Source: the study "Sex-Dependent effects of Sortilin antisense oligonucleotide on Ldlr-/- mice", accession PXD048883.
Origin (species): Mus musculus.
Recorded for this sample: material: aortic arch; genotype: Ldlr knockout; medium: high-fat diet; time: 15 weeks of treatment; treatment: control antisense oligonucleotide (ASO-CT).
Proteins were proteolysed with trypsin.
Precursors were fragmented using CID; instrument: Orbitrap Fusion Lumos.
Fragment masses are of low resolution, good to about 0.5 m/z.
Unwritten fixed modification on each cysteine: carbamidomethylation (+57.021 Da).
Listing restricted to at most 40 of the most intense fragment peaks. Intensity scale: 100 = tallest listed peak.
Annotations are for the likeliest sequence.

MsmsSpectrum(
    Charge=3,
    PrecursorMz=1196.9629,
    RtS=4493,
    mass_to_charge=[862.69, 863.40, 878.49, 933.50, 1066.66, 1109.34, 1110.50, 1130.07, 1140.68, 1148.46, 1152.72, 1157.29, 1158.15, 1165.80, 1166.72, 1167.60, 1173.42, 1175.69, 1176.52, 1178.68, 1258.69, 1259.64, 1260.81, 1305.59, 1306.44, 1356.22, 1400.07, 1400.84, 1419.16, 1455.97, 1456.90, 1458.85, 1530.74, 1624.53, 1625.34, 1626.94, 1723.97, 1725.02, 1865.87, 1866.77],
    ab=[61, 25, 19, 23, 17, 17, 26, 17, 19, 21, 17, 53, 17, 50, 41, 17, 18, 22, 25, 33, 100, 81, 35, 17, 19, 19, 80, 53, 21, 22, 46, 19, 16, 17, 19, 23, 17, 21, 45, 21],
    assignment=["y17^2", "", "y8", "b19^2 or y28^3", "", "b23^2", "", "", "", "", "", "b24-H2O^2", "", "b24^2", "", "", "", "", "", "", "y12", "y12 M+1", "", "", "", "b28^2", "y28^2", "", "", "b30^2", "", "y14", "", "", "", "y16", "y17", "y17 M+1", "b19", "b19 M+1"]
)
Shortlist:
1. SPASSTFLPSPHSSAGPQEPPASLPGLIAQPQLPPK - probable
Monoisotopic mass: 3587.8624 Da
Mass error: +1.2 ppm
Bond coverage: 8 of 35
Protein match: Tensin-1 (Tns1, E9Q0S6)
Protein positions: 971-1006
Taxon: Mus musculus
Neutral mass: 3587.867 Da